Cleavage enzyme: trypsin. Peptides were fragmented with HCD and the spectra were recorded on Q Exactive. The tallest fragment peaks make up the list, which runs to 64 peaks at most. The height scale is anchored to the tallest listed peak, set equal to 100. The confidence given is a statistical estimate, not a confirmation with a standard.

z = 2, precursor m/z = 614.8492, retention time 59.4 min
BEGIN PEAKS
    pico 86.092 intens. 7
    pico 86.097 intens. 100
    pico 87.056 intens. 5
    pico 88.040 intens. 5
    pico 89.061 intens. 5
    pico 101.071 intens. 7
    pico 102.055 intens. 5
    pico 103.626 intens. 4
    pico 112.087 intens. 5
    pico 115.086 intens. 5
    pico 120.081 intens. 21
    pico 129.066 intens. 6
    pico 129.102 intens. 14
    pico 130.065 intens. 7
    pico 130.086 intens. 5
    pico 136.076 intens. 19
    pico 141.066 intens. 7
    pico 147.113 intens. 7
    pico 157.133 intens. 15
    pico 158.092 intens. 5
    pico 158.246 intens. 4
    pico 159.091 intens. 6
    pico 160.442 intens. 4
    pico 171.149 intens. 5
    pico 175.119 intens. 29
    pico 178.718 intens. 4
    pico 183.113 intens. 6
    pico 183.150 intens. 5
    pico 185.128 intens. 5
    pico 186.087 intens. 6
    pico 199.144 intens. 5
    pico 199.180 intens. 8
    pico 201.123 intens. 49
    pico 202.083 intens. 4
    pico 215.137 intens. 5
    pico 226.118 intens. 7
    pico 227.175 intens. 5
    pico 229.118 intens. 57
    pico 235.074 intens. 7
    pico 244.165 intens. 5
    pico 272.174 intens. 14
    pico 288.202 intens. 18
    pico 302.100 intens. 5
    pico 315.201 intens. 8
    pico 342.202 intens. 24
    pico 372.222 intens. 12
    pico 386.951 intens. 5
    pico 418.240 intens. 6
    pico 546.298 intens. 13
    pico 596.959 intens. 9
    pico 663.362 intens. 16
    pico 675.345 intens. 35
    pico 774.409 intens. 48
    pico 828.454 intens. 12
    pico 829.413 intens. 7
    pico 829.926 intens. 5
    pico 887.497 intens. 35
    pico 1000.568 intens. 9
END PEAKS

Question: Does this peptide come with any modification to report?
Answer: None to report.

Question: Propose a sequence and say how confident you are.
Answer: DLLLVEQSGVR [99%]

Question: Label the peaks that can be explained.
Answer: 86.097 -> L/I immonium, 88.040 -> a1, 101.071 -> Q immonium, 102.055 -> E immonium, 112.087 -> R-NH3 immonium, 158.092 -> y1-NH3, 175.119 -> y1, 199.180 -> int LL-CO, 201.123 -> a2, 227.175 -> int LL, 229.118 -> b2, 342.202 -> b3, 418.240 -> y4, 546.298 -> y5, 675.345 -> y6, 774.409 -> y7, 887.497 -> y8, 1000.568 -> y9

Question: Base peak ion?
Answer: m/z 86.097 represents L/I immonium, namely the immonium ion of leucine or isoleucine.

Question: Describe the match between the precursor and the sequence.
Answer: That is an error of +1.3 ppm, since the calculated m/z is 614.8484.

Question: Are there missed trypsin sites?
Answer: The peptide contains none.